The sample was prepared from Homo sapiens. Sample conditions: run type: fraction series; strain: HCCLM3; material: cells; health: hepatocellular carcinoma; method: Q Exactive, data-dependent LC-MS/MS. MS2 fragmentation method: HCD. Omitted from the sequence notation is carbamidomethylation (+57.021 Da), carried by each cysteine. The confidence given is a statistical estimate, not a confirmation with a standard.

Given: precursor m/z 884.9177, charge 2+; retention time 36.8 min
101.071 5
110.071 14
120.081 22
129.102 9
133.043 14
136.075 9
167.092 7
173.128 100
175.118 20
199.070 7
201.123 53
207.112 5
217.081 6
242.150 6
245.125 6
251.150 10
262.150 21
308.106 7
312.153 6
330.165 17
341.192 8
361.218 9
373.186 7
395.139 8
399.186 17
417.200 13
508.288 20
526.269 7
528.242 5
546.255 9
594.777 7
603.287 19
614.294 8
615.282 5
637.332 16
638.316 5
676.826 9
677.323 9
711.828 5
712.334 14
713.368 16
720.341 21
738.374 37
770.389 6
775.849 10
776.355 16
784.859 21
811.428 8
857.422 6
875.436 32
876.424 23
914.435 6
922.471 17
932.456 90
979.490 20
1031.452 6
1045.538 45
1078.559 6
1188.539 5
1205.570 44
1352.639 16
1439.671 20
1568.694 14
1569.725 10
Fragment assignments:
mz,ion
175.118,y1 +R
262.150,y2 +S
361.218,y3 +V
508.288,y4 +F
637.332,y5 +E
738.374,y6 +T
875.436,y7 +H
932.456,y8 +G
1045.538,y9 +L
1205.570,y10 +C
603.287,y10²⁺
1352.639,y11 +F
676.826,y11²⁺
1439.671,y12 +S
720.341,y12²⁺
784.859,y13²⁺ +E
201.123,b2 +SI
330.165,b3 +E
417.200,b4 +S
1031.452,b9
245.125,y2-NH3
857.422,y7-H2O
1188.539,y10-NH3
594.777,y10-NH3²⁺
711.828,y12-NH3²⁺
775.849,y13-H2O²⁺
312.153,b3-H2O
399.186,b4-H2O
546.255,b5-H2O
173.128,a2
199.070,int ES-H2O
217.081,int ES
308.106,int FC
395.139,int SFC
110.071,imm. H
120.081,imm. F
133.043,imm. C(cam)
677.323,y11²⁺ 13C
776.355,y13-H2O²⁺ 13C
Interpretation: SIESFCLGHTEFVSR
Match probability: 99%
PTMs: only the fixed ones | Molecular formula: C77H117N21O25S | Calculated monoisotopic mass: 1767.8250 Da | Error: -2.4 ppm | Share of listed intensity explained: 77% | Backbone bonds with an ion: 13 of 14 | Source protein: tRNA (guanine-N(7)-)-methyltransferase non-catalytic subunit WDR4 (WDR4, P57081) | Organism: Homo sapiens | Observed mass: 1767.821 Da